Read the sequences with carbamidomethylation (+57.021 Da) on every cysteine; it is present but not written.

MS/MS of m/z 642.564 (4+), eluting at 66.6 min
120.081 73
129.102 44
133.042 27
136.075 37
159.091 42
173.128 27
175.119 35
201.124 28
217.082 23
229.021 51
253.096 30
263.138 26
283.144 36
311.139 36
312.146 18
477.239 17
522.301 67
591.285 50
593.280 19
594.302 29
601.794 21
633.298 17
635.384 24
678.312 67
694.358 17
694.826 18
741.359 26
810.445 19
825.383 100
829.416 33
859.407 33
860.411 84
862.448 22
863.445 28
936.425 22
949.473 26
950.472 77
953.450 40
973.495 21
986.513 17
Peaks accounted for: [(120.081, "immonium F"), (173.128, "a2"), (175.119, "y1"), (201.124, "b2"), (477.239, "y4"), (591.285, "y5"), (678.312, "y6"), (825.383, "y7"), (936.425, "y8-NH3"), (953.450, "y8")]
Sequence: ISELEFHTDKVDSIQFSNTSNR, probability 90%
Modified residues: none
Molecular formula: C110H171N31O40
Calculated mass: 2566.2300 Da
Cleavages seen: 7 of 21
Protein: PH-interacting protein (PHIP, Q8WWQ0)
Residues: 358-379
Organism: Homo sapiens
Measured neutral mass: 2566.227 Da
Residues the ladder does not order: I1-S2, E3-I14, T19-N21

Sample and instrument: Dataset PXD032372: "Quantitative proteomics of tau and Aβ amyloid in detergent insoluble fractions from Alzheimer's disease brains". Organism of origin: Homo sapiens. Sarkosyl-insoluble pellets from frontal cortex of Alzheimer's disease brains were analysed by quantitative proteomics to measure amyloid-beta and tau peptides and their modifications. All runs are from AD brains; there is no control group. The proteins underwent trypsin digestion. Instrument: Orbitrap Eclipse, HCD.